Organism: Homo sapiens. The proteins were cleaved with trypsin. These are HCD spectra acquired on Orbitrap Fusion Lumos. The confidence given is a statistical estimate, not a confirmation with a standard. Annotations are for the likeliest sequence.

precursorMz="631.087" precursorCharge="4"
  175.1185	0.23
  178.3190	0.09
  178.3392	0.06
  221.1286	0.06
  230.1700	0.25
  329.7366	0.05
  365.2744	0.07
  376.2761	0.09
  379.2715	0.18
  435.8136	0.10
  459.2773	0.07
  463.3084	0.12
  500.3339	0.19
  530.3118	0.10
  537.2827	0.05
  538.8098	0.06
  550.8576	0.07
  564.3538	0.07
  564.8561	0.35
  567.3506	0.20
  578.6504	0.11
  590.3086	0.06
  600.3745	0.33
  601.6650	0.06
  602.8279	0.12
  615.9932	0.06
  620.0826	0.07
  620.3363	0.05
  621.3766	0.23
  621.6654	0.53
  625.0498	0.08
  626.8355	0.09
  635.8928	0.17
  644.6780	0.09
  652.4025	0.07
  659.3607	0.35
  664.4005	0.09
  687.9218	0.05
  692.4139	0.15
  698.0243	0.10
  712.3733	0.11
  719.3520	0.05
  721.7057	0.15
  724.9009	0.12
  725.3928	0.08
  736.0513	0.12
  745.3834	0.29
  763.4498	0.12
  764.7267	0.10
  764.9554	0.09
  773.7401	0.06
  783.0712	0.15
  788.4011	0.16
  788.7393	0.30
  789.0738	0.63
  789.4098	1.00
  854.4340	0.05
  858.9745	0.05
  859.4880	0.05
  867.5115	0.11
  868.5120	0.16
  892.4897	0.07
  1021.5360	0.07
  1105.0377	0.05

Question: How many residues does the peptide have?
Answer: Number of residues: 17.

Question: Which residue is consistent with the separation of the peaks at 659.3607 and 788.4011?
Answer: The gap is 129.0404, which matches glutamate (E), residue mass 129.0426.

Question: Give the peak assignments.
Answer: 175.1185 y1 +R; 590.3086 y5; 719.3520 y6 +E; 538.8098 y7 2+ +K[TMT6plex]; 724.9009 y10 2+ +MIQ; 789.4098 y11 2+ +E; 578.6504 y12 3+ +R; 621.6654 y13 3+ +E; 459.2773 b2 +[TMT6plex]-TQ; 530.3118 b3 +A; 659.3607 b4 +E; 788.4011 b5 +E; 537.2827 b7 2+ +RE; 601.6650 b11 3+; 644.6780 b12 3+ +E; 698.0243 b13 3+ +C[Carbamidomethyl]; 721.7057 b14 3+ +A; 745.3834 b15 3+ +A; 783.0712 b16 3+ +I; 626.8355 p-NH3 4+; 230.1700 intact tag

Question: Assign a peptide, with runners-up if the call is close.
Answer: [TMT6plex]-TQAEEREMIQK[TMT6plex]EC[Carbamidomethyl]AAIR
Reliability: firm

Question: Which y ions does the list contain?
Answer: y1, y5, y6, y7, y10, y11, y12 and y13.

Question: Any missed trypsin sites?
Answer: The sequence shows 2: after R6 and K11.

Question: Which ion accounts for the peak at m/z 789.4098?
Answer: m/z 789.4098 = y11 2+; the last 11 residues (EMIQKECAAIR), charge 2+.